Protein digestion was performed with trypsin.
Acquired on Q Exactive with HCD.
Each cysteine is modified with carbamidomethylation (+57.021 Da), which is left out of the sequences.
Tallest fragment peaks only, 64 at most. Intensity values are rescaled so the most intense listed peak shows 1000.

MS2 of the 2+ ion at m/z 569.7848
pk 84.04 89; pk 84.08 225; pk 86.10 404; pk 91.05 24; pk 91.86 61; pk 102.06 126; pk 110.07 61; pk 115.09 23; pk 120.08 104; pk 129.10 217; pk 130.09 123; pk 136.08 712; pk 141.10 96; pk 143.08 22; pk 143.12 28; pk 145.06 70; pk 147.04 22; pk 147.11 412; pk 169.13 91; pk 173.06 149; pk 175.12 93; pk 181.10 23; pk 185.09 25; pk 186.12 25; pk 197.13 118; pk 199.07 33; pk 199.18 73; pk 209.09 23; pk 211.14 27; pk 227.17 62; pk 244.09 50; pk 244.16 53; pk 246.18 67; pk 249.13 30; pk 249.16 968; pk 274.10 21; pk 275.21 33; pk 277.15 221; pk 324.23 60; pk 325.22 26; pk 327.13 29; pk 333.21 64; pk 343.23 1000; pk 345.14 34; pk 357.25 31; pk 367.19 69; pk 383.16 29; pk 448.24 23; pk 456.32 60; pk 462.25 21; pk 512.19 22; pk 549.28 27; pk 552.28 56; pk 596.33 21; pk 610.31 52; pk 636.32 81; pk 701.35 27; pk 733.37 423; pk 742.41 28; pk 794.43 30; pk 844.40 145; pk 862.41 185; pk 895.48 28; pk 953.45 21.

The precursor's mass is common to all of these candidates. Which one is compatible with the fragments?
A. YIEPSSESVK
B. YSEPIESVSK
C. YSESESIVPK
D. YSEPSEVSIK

Choice A, YIEPSSESVK. Looking at matched b and y ions, we get 10 for A, 3 for B, 4 for C and 1 for D.

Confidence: firm
Assigned peaks:
mz,ion
147.11,y1
246.18,y2
333.21,y3
462.25,y4
549.28,y5
636.32,y6
733.37,y7
367.19,y7 2+
862.41,y8
277.15,b2
129.10,y1-H2O
130.09,y1-NH3
844.40,y8-H2O
249.16,a2
185.09,PS internal
84.04,imm. E-H2O
84.08,imm. K-NH3
86.10,imm. L/I
102.06,imm. E
136.08,imm. Y